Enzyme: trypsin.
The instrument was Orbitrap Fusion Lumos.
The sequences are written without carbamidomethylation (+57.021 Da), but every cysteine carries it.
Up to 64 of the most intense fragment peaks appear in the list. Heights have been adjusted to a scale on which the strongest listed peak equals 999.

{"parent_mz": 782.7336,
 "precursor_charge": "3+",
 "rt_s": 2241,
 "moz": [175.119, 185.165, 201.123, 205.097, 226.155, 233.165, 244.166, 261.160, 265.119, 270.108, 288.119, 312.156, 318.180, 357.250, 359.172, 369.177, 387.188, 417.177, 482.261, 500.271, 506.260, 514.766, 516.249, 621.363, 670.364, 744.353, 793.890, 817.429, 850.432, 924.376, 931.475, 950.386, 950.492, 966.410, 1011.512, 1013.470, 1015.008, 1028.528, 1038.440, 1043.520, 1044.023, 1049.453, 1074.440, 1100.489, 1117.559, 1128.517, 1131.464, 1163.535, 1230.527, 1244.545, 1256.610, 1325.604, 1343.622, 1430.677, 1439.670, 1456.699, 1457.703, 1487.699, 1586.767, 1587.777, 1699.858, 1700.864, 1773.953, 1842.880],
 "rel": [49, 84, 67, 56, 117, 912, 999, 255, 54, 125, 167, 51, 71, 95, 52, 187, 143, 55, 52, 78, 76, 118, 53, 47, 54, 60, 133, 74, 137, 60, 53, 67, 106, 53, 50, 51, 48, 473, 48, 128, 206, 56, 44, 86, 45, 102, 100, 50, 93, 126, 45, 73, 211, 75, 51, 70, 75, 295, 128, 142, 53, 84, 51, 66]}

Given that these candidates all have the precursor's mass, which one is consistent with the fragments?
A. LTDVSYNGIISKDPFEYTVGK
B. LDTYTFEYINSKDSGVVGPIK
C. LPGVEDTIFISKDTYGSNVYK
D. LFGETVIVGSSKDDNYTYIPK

D

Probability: 99%
Annotation: 201.123 -> int. TV; 205.097 -> int. FG; 226.155 -> y2-H2O+; 233.165 -> a2+; 244.166 -> y2+; 261.160 -> b2+; 265.119 -> int. YT; 270.108 -> int. GET-H2O; 288.119 -> int. GET; 318.180 -> b3+; 357.250 -> y3+; 387.188 -> int. GETV; 621.363 -> y5+; 744.353 -> y13++; 793.890 -> y14++; 850.432 -> y15++; 950.492 -> y17++; 1015.008 -> y18++; 1043.520 -> y19++; 1044.023 -> y19++ iso1; 1128.517 -> y9+; 1256.610 -> y10+; 1430.677 -> y12+; 1487.699 -> y13+; 1586.767 -> y14+; 1587.777 -> y14+ iso1; 1699.858 -> y15+; 1700.864 -> y15+ iso1